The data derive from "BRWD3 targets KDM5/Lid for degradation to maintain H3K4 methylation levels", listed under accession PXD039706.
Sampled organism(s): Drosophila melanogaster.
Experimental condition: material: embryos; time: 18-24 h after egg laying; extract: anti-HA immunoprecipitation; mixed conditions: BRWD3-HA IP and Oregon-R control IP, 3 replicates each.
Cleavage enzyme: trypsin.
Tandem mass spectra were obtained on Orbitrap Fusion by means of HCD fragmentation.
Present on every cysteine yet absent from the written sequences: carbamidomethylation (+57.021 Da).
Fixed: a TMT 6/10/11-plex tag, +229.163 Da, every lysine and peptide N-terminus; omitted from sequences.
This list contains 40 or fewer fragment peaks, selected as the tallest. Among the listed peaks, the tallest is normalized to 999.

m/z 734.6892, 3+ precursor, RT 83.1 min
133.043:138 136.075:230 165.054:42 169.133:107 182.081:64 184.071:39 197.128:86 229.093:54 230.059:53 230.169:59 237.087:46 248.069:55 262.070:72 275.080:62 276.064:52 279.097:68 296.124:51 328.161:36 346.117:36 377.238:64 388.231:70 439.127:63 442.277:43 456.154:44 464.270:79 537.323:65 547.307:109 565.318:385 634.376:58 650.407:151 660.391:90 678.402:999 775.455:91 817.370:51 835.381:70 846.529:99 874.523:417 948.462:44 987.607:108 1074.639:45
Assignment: FSTLPVLSCGQNNVCNY
Est. probability: 99%
Modified residues: only the fixed ones
Monoisotopic mass: 2201.0448 Da
Precursor mass error: +0.4 ppm
Share of listed intensity explained: 87%
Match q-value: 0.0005
Measured neutral mass: 2201.046 Da
Peak labels:
133.043 138 Imm-C(cam)
136.075 230 Imm-Y
165.054 42 unknown
169.133 107 internal PV-CO
182.081 64 y1+
184.071 39 unknown
197.128 86 internal PV
229.093 54 internal NN
230.059 53 internal SC-H2O
230.169 59 cleaved tag
237.087 46 unknown
248.069 55 internal SC
262.070 72 unknown
275.080 62 internal CN
276.064 52 unknown
279.097 68 y2-NH3+
296.124 51 y2+
328.161 36 internal NNV
346.117 36 internal CGQ
377.238 64 b1+
388.231 70 unknown
439.127 63 y3-NH3+
442.277 43 unknown
456.154 44 y3+
464.270 79 b2+
537.323 65 a3+
547.307 109 b3-H2O+
565.318 385 b3+
634.376 58 unknown
650.407 151 a4+
660.391 90 b4-H2O+
678.402 999 b4+
775.455 91 b5+
817.370 51 unknown
835.381 70 unknown
846.529 99 a6+
874.523 417 b6+
948.462 44 unknown
987.607 108 b7+
1074.639 45 b8+